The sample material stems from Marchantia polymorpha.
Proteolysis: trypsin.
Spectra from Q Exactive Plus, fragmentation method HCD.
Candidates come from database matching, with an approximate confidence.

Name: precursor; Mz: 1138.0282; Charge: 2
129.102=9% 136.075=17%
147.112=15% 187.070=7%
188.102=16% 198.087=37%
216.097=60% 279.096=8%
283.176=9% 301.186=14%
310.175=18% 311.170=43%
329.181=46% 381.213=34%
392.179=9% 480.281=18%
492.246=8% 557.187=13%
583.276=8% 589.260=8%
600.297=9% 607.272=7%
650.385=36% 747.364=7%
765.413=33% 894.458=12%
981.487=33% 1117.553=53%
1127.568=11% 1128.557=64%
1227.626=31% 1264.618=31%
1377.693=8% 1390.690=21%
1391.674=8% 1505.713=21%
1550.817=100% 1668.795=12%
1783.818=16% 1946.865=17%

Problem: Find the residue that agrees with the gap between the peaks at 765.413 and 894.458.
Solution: gap=129.045; residue=glutamate (E); residue mass=129.043

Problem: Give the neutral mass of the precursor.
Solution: The calculation (m/z − 1.00728) × 2 returns 2274.042 Da.

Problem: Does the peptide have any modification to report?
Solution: Yes, record deamidation on N13.

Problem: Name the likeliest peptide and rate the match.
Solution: NTIYDYDYVFSEN[Deamidated]GLVAYK
Estimated confidence: 99%

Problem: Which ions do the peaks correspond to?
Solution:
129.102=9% [y1-18] 136.075=17% [Y immonium]
147.112=15% [y1] 187.070=7% [?]
188.102=16% [a2] 198.087=37% [b2-18]
216.097=60% [b2] 279.096=8% [internal-YD]
283.176=9% [?] 301.186=14% [a3]
310.175=18% [y2] 311.170=43% [b3-18]
329.181=46% [b3] 381.213=34% [y3]
392.179=9% [internal-IYD] 480.281=18% [y4]
492.246=8% [b4] 557.187=13% [internal-YDYD]
583.276=8% [?] 589.260=8% [b5-18]
600.297=9% [?] 607.272=7% [b5]
650.385=36% [y6] 747.364=7% [?]
765.413=33% [y7] 894.458=12% [y8]
981.487=33% [y9] 1117.553=53% [?]
1127.568=11% [?] 1128.557=64% [y10]
1227.626=31% [y11] 1264.618=31% [?]
1377.693=8% [?] 1390.690=21% [y12]
1391.674=8% [?] 1505.713=21% [y13]
1550.817=100% [?] 1668.795=12% [?]
1783.818=16% [y15] 1946.865=17% [y16]

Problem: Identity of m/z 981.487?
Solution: It is y9 at m/z 981.487: the last 9 residues (SENGLVAYK), charge 1+.